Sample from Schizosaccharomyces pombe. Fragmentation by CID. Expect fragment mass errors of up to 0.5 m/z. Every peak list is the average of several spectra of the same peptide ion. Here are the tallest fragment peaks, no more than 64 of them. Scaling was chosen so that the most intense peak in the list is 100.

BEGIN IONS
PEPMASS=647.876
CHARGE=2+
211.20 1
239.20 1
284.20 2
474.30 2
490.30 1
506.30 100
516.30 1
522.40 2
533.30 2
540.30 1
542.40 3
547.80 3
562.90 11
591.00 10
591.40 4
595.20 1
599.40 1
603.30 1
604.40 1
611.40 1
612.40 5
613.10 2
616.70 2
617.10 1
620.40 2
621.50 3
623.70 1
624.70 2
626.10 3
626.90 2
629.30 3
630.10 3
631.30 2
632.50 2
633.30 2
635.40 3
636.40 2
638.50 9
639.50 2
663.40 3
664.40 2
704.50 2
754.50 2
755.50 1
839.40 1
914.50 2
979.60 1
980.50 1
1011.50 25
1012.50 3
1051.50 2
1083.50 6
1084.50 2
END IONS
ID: GILPPILM(+15.99)EAPK
Chance of being right: 99%
Runners-up: none found
Mods: oxidation on M8
Chemical formula: C60H103N13O16S
Theoretical neutral mass: 1293.7366 Da
Bond coverage: 3 of 11
Residues whose order the peaks leave open: G1-I2, P4-L7, M8-K12
Fragment annotation: y5 = 591.00 | y9 = 1011.50 | y9^2+ = 506.30 | y10^2+ = 562.90 | precursor-18^2+ = 638.50 | y9 isotope = 1012.50